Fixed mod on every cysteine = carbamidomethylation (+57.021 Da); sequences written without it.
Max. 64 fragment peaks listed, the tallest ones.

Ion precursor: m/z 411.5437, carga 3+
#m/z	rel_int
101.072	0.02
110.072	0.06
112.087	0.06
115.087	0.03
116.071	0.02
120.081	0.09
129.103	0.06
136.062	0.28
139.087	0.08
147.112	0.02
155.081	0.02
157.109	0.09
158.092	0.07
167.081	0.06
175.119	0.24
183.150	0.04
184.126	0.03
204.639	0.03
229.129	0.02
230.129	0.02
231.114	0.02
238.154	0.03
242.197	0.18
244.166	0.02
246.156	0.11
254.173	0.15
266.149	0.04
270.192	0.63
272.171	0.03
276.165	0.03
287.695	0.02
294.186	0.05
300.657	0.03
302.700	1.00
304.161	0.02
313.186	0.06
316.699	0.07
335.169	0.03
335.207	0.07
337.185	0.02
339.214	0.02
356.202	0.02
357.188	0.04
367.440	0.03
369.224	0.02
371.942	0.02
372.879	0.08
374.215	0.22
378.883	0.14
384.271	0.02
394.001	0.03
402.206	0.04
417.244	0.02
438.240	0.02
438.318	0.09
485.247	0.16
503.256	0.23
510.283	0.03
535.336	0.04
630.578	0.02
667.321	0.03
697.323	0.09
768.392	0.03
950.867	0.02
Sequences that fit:
* RIPVS(ph)PEQAR, confident, 99%
Molecular formula: C49H86N17O18P
Monoisotopic mass: 1231.6074 Da
Precursor error: +1.5 ppm
Intensity explained: 46%
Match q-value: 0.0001
Protein: Actin-related protein 8 (ACTR8, Q9H981)
Protein's organism: Homo sapiens
Measured neutral mass: 1231.609 Da
Order not fixed by the main ion series: R1-I2, V4-S5
Peak labels:
b2: 270.19
y1: 175.12
y4: 503.26
y3: 374.22
a2: 242.20
y4-18: 485.25
precursor-98^3: 378.88
y2: 246.16
y1-18: 157.11
y1-17: 158.09
b6-98^2: 316.70
imm R-17: 112.09
b5-98: 535.34
y3-17: 357.19
y7-98: 768.39
b3^2: 184.13
y5^2: 300.66
y6-98^2: 335.17
y3-18: 356.20
imm Q: 101.07
y2-17: 229.13

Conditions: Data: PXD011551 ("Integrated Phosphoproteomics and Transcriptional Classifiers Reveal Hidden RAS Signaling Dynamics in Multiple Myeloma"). Species of origin: Homo sapiens. Recorded for this sample: health: multiple myeloma; strain: AMO-1; extract: phosphopeptide enrichment (Fe3+-IMAC). The peptides result from digestion with trypsin. The peptide ions were fragmented by HCD; the mass spectrometer was Q Exactive Plus.